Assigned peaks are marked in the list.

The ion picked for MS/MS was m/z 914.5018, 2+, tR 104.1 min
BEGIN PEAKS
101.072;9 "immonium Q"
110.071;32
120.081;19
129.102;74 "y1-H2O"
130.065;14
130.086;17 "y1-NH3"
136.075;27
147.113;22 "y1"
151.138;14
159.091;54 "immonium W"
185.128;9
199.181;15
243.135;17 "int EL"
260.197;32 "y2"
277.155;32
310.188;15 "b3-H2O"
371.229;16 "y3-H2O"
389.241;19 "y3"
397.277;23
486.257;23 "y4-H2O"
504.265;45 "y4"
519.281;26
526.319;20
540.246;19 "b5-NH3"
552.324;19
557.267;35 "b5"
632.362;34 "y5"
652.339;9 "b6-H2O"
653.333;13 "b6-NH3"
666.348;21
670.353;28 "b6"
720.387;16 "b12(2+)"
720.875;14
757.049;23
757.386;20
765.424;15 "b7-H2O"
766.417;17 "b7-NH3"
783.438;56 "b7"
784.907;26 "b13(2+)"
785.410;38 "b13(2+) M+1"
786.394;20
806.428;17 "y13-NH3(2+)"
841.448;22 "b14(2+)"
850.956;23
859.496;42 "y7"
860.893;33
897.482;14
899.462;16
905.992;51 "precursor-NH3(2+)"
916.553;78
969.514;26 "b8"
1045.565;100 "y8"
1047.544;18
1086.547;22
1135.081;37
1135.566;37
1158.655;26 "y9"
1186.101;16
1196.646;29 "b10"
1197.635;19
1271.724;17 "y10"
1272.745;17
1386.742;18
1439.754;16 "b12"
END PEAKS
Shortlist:
1. KAQNDLIWNIKDELK (almost certain, 99%)
Modified residues: none | Elemental formula: C82H134N22O25 | Mass error: -0.0 ppm | Organism: Homo sapiens | Precursor neutral mass: 1826.989 Da

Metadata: The sample under study is from Homo sapiens. The sample: material: cultured cells; method: SILAC triplex (light, medium, heavy), Q Exactive HCD DDA; mixed cell types: embryonic stem cells, embryonic stem cell-derived MSC, bone marrow-derived MSC; extract: nuclear protein fraction; fraction: 6. MS2 fragmentation method: HCD.